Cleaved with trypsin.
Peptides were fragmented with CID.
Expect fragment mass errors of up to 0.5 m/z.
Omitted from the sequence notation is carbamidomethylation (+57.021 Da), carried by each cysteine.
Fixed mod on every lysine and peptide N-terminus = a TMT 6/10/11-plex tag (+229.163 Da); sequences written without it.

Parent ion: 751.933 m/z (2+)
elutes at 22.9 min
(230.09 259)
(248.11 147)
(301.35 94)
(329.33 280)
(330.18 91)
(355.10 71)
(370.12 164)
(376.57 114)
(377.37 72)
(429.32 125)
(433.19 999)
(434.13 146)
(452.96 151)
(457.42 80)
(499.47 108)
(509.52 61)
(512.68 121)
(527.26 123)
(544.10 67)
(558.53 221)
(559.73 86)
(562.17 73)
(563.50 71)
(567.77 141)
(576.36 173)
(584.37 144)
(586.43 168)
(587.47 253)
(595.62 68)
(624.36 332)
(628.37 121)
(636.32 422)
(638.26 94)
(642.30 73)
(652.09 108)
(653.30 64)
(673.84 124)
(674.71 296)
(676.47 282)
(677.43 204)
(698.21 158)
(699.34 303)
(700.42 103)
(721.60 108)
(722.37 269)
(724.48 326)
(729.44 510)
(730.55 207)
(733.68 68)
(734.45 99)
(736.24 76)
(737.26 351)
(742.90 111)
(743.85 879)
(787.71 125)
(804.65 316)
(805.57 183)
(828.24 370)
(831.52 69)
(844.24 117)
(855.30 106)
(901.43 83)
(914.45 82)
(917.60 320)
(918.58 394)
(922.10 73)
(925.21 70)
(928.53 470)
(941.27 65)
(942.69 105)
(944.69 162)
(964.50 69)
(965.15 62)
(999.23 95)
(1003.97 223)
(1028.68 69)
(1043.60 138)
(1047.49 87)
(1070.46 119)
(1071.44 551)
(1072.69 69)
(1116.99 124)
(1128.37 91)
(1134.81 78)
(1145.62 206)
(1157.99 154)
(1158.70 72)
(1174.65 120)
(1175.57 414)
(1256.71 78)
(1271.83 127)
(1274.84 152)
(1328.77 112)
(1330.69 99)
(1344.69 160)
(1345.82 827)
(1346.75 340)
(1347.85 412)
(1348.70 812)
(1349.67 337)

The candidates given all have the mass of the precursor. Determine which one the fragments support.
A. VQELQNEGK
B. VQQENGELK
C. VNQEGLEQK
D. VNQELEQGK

VQELQNEGK (A). Matching the b and y ions to the spectrum gives 14 for A, 7 for B, 6 for C and 8 for D.

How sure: 99%
Fragment annotation: [(301.35, "a1"), (329.33, "b1"), (376.57, "y1"), (429.32, "a2"), (433.19, "y2"), (434.13, "y2 M+1"), (457.42, "b2"), (558.53, "a3"), (562.17, "y3"), (586.43, "b3"), (676.47, "y4"), (699.34, "b4"), (700.42, "b4 M+1"), (742.90, "prec-H2O^2"), (743.85, "prec-NH3^2"), (804.65, "y5"), (805.57, "y5 M+1"), (917.60, "y6"), (1028.68, "y7-H2O"), (1070.46, "b7"), (1174.65, "y8")]